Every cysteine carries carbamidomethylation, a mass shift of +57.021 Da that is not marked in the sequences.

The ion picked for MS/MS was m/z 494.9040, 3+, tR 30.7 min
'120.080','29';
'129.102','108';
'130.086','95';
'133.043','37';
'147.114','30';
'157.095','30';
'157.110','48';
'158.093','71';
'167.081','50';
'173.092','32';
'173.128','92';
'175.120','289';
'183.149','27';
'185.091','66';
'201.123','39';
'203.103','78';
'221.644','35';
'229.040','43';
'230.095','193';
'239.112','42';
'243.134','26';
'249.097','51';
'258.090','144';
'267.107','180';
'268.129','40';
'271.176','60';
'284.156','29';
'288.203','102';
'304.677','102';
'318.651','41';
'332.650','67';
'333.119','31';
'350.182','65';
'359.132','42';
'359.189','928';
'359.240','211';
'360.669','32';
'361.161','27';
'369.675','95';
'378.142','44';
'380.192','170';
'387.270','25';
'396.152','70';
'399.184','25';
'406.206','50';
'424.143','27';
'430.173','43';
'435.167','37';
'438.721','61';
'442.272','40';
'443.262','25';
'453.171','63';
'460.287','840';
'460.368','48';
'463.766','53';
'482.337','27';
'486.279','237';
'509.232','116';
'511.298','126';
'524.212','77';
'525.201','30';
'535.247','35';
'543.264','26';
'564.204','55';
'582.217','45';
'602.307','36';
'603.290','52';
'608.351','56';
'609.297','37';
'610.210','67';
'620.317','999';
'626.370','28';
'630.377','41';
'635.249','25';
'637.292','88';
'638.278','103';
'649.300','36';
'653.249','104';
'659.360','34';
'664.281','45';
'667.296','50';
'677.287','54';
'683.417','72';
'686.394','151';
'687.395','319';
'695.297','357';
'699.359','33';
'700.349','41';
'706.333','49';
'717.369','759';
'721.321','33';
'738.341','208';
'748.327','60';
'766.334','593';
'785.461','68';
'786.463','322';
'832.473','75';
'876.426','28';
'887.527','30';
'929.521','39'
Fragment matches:
y1 +R 175.120
y2 +I 288.203
y3 +A 359.240
y4 +T 460.287
y5 +C 620.317
y6 +P 717.369
y6^2 359.189
b2 +LE 243.134
b3 +H 380.192
b4 +E 509.232
b5 +E 638.278
b6 +G 695.297
b7 +A 766.334
y1-H2O 157.110
y1-NH3 158.093
y2-NH3 271.176
y4-H2O 442.272
y4-NH3 443.262
y4-H2O^2 221.644
y5-H2O 602.307
y5-NH3 603.290
y6-H2O 699.359
y6-NH3 700.349
y6-H2O^2 350.182
b6-H2O 677.287
b7-H2O 748.327
a7 738.341
int. TA 173.092
int. PC-CO 230.095
int. EH-CO 239.112
int. EH-H2O 249.097
int. PC 258.090
int. EH 267.107
int. CTA 333.119
int. EHE-H2O 378.142
int. EHE 396.152
int. APCT 430.173
int. HEEG 453.171
imm C(cam) 133.043
Putative IDs: {"LEHEEGAPCTAIR": "secure"}
Mods: only the fixed ones
Elemental formula: C61H99N19O22S
Bonds covered: 11 of 12
Residues whose order the peaks leave open: L1-E2

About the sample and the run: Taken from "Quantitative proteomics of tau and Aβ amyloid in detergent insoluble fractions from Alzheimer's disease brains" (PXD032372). Source species: Homo sapiens. Sample details: material: frontal cortex; clinical group: Alzheimer's disease. The proteins underwent trypsin digestion. Instrument: Orbitrap Eclipse; fragmentation: HCD.